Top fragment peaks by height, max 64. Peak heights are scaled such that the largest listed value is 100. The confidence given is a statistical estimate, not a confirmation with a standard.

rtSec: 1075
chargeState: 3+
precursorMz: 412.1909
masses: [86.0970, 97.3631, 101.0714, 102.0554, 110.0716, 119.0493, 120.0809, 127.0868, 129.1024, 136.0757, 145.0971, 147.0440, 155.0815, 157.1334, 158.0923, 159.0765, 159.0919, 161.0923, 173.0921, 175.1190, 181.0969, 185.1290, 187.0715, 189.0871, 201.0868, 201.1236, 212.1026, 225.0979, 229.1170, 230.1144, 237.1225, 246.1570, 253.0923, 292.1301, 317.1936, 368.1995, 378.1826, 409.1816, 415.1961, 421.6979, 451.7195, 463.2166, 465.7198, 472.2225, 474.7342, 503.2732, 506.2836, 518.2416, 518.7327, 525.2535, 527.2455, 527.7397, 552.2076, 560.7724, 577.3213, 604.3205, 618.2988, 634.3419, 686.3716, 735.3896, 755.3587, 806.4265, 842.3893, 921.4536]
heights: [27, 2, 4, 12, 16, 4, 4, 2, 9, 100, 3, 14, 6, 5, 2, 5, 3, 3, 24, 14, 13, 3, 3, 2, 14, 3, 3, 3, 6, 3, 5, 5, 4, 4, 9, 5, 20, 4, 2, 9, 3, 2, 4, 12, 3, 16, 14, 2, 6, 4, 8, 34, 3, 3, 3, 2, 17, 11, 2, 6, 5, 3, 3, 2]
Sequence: YQTSHDWAAR - 0.99
Formula: C54H75N17O17 | Error: -1.5 ppm | Backbone bonds with an ion: 8 of 9 | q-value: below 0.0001 | Source protein: Phenylacetic acid catabolic family protein (Pden_4805, A1BBH2) | Residues: 93-102 | Organism: Paracoccus denitrificans | Precursor neutral mass: 1233.551 Da
Fragment matches: 175.12 y1 +R, 246.16 y2 +A, 317.19 y3 +A, 503.27 y4 +W, 618.30 y5 +D, 755.36 y6 +H, 378.18 y6²⁺, 842.39 y7 +S, 421.70 y7²⁺, 472.22 y8²⁺ +T, 292.13 b2 +YQ, 158.09 y1-NH3, 463.22 y8-H2O²⁺, 527.25 y9-H2O²⁺, 527.74 y9-NH3²⁺, 161.09 int TS-CO, 189.09 int TS, 212.10 int QT-H2O, 225.10 int SH, 230.11 int QT, 253.09 int HD, 101.07 imm Q, 110.07 imm H, 136.08 imm Y, 159.09 imm W

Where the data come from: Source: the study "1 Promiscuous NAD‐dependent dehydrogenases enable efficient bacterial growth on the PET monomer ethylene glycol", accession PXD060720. The biological material was derived from Paracoccus denitrificans SD1. Experimental condition: material: cells. Cleavage enzyme: trypsin. MS2 spectra: HCD, acquired on Orbitrap Exploris 480.